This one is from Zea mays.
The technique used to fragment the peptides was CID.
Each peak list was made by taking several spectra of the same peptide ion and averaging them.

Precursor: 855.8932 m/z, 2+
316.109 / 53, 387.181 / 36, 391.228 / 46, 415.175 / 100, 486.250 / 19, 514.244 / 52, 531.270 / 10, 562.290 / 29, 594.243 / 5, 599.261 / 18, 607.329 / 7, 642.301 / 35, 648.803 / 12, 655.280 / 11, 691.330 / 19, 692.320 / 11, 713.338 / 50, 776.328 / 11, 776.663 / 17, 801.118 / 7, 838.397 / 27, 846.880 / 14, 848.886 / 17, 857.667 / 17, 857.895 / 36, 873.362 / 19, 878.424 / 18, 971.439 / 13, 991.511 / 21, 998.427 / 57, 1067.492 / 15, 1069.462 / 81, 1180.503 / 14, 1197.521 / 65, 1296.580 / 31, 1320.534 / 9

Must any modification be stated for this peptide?
Yes. Modification entry: carbamidomethylation on C8.

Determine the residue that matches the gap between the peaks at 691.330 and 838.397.
Gap: 147.067 | Match: phenylalanine (F) | Residue mass: 147.068

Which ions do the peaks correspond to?
y(3) +PFK: 391.228
y(5) +GN: 562.290
y(6) +E: 691.330
y(7) +F: 838.397
y(8) +C(cam): 998.427
y(9) +A: 1069.462
y(10) +Q: 1197.521
y(10)++: 599.261
y(11) +V: 1296.580
y(11)++: 648.803
b(3) +AED: 316.109
b(4) +V: 415.175
b(5) +V: 514.244
b(6) +Q: 642.301
b(7) +A: 713.338
b(8) +C(cam): 873.362
b(12): 1320.534
y(10)-NH3: 1180.503
a(4): 387.181
a(5): 486.250
prec-H2O++: 846.880

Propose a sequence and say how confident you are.
  AEDVVQAC(cam)FEGNPFK	0.99

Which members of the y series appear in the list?
y3, y5, y6, y7, y8, y9, y10 and y11.

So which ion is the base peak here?
The peak at m/z 415.175 is the ion b(4), which here means the first 4 residues (AEDV), charge 1+.

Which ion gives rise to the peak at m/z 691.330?
The peak at m/z 691.330 is y(6): the last 6 residues (EGNPFK), charge 1+.